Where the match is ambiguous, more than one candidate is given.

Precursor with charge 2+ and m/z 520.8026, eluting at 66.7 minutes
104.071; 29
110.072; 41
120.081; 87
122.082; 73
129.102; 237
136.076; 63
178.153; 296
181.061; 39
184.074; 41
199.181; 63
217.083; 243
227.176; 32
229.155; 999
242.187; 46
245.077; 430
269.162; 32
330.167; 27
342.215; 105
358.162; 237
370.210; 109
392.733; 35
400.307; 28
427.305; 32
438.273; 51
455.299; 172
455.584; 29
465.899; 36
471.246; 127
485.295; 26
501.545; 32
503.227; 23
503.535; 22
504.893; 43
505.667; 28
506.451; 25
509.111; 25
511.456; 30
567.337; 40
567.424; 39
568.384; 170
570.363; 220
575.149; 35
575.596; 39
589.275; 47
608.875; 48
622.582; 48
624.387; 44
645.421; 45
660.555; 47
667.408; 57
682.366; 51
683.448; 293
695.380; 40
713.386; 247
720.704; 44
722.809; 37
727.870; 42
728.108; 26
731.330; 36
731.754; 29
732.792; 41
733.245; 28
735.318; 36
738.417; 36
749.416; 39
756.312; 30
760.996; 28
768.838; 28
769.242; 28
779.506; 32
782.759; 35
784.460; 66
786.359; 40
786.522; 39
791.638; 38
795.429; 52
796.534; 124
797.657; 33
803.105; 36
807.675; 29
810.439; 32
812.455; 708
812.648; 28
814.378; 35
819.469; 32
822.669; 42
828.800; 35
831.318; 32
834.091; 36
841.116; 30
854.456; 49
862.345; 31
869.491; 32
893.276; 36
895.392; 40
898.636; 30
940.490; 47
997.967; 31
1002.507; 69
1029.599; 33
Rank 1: DEIIKNVPL, probability 0.99
Molecular formula: C47H81N11O15; Measured neutral mass: 1039.591 Da
Fragment assignments:
229.155  y2
812.455  b7
245.077  b2
683.448  y6
713.386  b6
217.083  a2
358.162  b3
570.363  y5
455.299  int(IKNV)
471.246  b4
796.534  y7
342.215  int(KNV)
784.460  a7
199.181  int(II-CO)
795.429  b7-NH3
242.187  int(IK)
695.380  b6-H2O
779.506  y7-NH3
227.176  int(II)
330.167  a3

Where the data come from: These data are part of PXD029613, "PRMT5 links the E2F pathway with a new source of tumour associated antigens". Sample species: Homo sapiens. The sample: strain: HCT116; material: colon cancer cells. Measurement was carried out with no protease digestion. The instrument was Orbitrap Fusion Lumos.